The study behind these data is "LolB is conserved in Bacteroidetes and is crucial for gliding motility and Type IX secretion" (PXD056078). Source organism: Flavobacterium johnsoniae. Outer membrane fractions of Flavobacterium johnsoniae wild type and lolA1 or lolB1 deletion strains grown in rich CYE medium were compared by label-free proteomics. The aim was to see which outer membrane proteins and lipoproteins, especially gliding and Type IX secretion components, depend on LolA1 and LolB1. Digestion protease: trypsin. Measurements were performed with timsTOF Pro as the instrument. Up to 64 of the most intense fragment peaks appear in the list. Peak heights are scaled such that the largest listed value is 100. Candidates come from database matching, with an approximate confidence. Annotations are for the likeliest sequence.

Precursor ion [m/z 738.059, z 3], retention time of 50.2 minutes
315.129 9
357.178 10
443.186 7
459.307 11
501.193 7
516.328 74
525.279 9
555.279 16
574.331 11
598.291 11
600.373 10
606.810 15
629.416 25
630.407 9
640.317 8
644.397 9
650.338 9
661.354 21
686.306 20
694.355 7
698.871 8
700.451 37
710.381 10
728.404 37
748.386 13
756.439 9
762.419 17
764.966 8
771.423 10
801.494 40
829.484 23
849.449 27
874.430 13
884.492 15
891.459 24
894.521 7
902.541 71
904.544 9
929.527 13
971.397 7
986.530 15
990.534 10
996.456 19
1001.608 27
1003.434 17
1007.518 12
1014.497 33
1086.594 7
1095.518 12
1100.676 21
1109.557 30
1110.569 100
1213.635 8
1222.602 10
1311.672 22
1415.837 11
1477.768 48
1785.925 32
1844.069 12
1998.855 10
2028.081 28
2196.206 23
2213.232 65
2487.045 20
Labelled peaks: y5+ 574.33, y6+ 661.35, y7+ 762.42, y8+ 849.45, y10+ 1109.56, y10++ 555.28, b7+ 728.40, b8+ 891.46, b9+ 990.53, b6-NH3+ 598.29, b7-H2O+ 710.38, b8-NH3+ 874.43, b10-NH3+ 1086.59
Proposed peptide: NTTNAILYVLPYSTSGLTQR (0.90)
PTMs: none
Molecular formula: C98H158N26O32
Calculated monoisotopic mass: 2211.1535 Da
Cleavages seen: 8 of 19
Taxon: Flavobacterium johnsoniae